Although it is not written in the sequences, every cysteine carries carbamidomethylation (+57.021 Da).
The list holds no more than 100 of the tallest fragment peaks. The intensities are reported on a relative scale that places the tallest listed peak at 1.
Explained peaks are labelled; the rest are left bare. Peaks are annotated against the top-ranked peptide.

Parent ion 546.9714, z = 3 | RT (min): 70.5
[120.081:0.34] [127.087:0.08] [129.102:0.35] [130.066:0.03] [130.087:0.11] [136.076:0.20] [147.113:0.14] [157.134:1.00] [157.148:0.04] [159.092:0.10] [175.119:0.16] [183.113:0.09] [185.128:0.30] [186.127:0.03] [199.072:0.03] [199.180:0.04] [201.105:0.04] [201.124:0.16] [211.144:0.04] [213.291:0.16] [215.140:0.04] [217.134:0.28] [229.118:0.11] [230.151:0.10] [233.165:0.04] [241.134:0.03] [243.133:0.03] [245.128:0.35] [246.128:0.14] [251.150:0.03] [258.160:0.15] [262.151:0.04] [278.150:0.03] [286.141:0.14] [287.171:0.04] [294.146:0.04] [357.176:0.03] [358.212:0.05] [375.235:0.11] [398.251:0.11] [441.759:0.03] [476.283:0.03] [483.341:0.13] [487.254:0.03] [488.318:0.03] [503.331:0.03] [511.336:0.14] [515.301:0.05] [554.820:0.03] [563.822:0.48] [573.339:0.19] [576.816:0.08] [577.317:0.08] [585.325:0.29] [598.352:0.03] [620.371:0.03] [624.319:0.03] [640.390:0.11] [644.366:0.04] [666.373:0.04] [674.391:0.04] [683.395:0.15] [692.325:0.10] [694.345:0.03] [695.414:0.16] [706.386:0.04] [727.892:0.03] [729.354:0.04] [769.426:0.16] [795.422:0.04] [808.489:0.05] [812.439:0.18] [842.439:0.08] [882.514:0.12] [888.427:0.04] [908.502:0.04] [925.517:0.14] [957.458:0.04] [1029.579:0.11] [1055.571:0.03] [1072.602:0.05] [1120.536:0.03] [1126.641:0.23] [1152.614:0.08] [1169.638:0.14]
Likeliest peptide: unassigned
Observed mass: 1637.892 Da

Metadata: The biological source of the sample is Dreissena polymorpha. Protease for the digest: trypsin. Measurements were performed with Q Exactive HF as the instrument.